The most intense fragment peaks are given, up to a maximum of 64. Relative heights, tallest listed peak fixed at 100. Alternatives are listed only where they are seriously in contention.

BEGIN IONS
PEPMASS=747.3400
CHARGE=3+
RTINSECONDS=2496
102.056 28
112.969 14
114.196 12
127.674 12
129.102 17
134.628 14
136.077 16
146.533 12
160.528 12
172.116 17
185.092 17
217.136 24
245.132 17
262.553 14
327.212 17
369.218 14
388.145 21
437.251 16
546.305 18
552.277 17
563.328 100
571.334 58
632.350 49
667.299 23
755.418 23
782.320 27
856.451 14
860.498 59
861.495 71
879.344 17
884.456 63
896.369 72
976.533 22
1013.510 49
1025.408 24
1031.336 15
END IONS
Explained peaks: 437.251: y3, 552.277: y4, 667.299: y5, 782.320: y6, 896.369: y7, 1025.408: y8, 327.212: b3, 571.334: b5, 755.418: b7, 884.456: b8, 1013.510: b9, 879.344: y7-NH3, 185.092: int. PS, 102.056: immonium E, 136.077: immonium Y
Peptide call: GIRPFPSEETTENDDDVYR [high, 99%]
PTMs: none; Monoisotopic mass: 2239.0029 Da; Precursor error: -2.1 ppm; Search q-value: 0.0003; Source protein: Guanine nucleotide exchange factor VAV2 (VAV2, P52735); Precursor neutral mass: 2238.998 Da

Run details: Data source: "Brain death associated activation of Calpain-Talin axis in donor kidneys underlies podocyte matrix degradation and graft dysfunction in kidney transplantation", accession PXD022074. Origin (species): Homo sapiens. Recorded for this sample: run type: fraction series; material: kidney cortex biopsy, pooled; fraction: gel slice 08. Digestion protease: trypsin. The measurements were made on Q Exactive HF.